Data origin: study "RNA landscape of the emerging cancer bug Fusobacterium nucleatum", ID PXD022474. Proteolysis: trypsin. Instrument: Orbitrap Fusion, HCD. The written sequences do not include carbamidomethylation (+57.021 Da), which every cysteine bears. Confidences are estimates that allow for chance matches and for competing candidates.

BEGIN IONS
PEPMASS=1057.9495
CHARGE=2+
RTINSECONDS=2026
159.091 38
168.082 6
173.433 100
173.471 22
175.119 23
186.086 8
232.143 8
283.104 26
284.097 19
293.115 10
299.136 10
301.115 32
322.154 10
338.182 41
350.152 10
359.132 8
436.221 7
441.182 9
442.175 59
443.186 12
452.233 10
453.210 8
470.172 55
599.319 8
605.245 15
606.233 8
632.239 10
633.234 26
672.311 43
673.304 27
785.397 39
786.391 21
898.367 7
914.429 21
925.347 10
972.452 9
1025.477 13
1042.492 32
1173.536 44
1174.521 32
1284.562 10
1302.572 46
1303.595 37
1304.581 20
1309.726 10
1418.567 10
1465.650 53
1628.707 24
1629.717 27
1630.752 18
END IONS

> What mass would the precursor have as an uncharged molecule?
The value is 2113.884 Da, the product of (m/z − 1.00728) and 2.

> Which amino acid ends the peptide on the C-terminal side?
R = arginine.

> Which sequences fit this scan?
1) QGDWYYEMQELGYNYR, probability 99%

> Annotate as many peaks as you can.
175.12 [y1+], 338.18 [y2+], 452.23 [y3+], 672.31 [y5+], 785.40 [y6+], 914.43 [y7+], 1042.49 [y8+], 1173.54 [y9+], 1302.57 [y10+], 1465.65 [y11+], 1628.71 [y12+], 186.09 [b2+], 301.12 [b3+], 1025.48 [y8-NH3+], 1284.56 [y10-H2O+], 283.10 [b3-H2O+], 470.17 [b4-NH3+], 632.24 [b5-H2O+], 633.23 [b5-NH3+], 925.35 [b7-NH3+], 293.12 [internal YE], 322.15 [internal WY-CO], 350.15 [internal WY], 159.09 [immonium W], 1629.72 [y12+ isotope]

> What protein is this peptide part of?
UDP-4-keto-6-deoxy-N-acetylglucosamine 4-aminotransferase (pseC, D5RFF7), residues 224 to 239.